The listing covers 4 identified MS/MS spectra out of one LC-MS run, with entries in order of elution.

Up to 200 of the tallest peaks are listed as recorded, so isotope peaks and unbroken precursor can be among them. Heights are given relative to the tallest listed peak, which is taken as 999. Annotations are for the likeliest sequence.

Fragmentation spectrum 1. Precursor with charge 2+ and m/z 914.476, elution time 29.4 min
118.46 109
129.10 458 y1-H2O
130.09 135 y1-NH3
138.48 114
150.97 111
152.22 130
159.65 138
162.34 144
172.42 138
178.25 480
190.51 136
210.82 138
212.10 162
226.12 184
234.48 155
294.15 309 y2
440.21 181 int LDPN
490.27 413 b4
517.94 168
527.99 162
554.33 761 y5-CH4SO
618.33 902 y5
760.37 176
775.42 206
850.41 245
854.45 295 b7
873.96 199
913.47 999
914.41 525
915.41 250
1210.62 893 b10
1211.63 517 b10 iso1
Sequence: VDKFINHQLDPNLM[Oxidation]K
How sure: 90%
Modifications: oxidation on M14; Molecular formula: C81H130N22O24S; Theoretical neutral mass: 1826.9349 Da; Protein: Xanthine phosphoribosyltransferase (xpt, A0A246EUL4); Species: Prevotella intermedia; Stretches of unproven order: V1-F4, I5-H7, Q8-D10, P11-L13, M14-K15

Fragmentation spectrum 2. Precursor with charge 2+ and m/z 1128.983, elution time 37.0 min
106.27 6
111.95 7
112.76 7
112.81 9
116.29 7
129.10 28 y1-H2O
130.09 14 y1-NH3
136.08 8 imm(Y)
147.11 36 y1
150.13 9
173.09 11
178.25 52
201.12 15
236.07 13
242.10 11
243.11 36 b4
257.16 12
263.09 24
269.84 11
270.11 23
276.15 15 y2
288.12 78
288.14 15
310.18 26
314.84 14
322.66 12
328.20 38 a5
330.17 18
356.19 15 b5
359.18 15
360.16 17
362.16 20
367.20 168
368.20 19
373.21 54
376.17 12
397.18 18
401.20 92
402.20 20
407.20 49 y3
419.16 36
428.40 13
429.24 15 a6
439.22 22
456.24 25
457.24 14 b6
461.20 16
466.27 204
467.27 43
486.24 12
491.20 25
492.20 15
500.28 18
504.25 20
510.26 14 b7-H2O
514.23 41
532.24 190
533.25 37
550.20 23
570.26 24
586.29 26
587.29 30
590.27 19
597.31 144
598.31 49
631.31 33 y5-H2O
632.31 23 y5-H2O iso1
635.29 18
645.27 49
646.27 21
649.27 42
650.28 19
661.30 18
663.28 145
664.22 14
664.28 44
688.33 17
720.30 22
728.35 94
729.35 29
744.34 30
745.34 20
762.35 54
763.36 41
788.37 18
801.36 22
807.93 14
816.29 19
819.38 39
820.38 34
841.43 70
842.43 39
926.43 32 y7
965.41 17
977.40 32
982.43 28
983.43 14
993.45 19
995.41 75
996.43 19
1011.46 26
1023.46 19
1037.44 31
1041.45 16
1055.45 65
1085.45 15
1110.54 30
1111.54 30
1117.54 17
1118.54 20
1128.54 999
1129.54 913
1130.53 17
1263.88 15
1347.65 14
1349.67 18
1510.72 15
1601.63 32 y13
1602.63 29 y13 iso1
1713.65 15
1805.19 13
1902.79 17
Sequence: AGGGITAQSNDDDEYNEIMEK
How sure: 90%
Modifications: none; Molecular formula: C91H141N25O40S; Theoretical neutral mass: 2255.9488 Da; Protein: Aminodeoxychorismate synthase component I (CTM62_02235, A0A2D3L508); Species: Prevotella intermedia; Stretches of unproven order: A1-G4, A7-Q8, S9-E14, Y15-I18

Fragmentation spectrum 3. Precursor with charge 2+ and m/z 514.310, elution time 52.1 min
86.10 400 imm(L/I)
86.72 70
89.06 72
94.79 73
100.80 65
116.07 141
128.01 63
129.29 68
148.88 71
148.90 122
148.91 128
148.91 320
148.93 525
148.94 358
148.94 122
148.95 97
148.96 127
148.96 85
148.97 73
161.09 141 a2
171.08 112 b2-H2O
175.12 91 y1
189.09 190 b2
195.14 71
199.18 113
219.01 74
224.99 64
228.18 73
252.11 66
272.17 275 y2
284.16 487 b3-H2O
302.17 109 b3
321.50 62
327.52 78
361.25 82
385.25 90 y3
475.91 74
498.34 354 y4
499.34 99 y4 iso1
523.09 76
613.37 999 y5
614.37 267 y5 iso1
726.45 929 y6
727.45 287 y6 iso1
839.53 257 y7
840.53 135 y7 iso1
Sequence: STLLDLIPR
How sure: 99%
Modifications: none; Molecular formula: C46H82N12O14; Theoretical neutral mass: 1026.6073 Da; Stretches of unproven order: S1-T2

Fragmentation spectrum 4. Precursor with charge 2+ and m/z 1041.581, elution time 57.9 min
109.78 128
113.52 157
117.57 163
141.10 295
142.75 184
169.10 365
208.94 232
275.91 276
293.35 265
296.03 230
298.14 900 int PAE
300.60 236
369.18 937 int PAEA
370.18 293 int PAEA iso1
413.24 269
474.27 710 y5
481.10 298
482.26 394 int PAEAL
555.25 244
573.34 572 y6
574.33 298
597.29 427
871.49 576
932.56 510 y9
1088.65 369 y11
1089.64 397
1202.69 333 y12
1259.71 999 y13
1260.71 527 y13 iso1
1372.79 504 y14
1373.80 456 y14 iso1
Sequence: IDIPAEALGNGVFIVVAQGAK
How sure: 90%
Modifications: none; Molecular formula: C95H156N24O28; Theoretical neutral mass: 2081.1521 Da; Stretches of unproven order: I1-A7, G11-V12, F13-V15, A17-K21

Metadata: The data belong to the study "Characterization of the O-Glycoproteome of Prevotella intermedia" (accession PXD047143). Derived from Prevotella intermedia ATCC 25611 = DSM 20706. Digested with trypsin. Data were collected on Orbitrap Fusion Lumos.